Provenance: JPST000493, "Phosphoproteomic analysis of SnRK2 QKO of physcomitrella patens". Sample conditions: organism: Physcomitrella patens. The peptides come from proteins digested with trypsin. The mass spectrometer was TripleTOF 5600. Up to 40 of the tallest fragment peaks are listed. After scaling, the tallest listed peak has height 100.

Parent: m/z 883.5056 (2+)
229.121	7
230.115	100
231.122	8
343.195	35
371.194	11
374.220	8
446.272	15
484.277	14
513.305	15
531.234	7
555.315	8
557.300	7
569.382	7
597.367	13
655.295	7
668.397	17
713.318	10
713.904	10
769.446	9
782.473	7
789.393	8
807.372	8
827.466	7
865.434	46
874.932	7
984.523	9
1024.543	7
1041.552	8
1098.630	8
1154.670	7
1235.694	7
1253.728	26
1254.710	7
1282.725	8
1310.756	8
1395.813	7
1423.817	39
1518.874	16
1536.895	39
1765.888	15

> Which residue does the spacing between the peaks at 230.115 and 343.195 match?
The spacing of 113.080 matches leucine or isoleucine (L/I), whose residue mass is 113.084.

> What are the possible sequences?
AAEVILATNTGLVGILPN, high

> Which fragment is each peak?
230.115 y2
343.195 y3
371.194 b4
484.277 b5
513.305 y5
597.367 b6
668.397 b7
769.446 b8
782.473 y8
984.523 b10
1024.543 b11-NH3
1041.552 b11
1098.630 y11
1235.694 b13-H2O
1253.728 b13
1282.725 y13
1310.756 b14
1395.813 y14
1423.817 b15
1518.874 b16-H2O
1536.895 b16

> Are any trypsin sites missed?
Missed sites: 0.

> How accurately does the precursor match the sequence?
Using the theoretical m/z of 883.5066, one obtains an error of -1.1 ppm.

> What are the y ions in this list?
y2, y3, y5, y8, y11, y13 and y14.

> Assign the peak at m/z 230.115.
Peak m/z 230.115 -> y2: the last 2 residues (PN), charge 1+.